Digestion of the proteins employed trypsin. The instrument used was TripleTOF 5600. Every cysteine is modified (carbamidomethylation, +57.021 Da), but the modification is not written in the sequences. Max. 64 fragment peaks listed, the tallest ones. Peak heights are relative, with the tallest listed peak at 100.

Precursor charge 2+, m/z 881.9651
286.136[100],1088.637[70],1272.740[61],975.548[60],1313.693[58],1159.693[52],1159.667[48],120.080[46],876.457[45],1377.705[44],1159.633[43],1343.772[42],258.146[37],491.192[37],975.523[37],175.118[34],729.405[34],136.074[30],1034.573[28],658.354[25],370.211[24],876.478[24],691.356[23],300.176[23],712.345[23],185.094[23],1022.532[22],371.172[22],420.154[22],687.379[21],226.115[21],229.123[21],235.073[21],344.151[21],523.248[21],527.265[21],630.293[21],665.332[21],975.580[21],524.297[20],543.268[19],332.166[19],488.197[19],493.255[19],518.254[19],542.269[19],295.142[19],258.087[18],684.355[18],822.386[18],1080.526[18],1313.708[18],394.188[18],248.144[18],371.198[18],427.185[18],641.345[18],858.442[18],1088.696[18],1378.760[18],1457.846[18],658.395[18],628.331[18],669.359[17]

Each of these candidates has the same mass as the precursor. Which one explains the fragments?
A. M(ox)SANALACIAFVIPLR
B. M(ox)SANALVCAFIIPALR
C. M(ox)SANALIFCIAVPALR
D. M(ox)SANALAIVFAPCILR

M(ox)SANALAIVFAPCILR, listed as D. b and y ions with a match: 10 for A, 9 for B, 9 for C and 12 for D.

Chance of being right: 99%
Ion assignments:
- 120.080: Imm-F
- 175.118: y1
- 235.073: b2
- 370.211: internal ANAL
- 371.172: internal PCI
- 420.154: b4
- 491.192: b5
- 641.345: y5-17
- 729.405: y6
- 876.478: y7
- 975.548: y8
- 1088.637: y9
- 1159.667: y10
- 1272.740: y11
- 1343.772: y12
- 1457.846: y13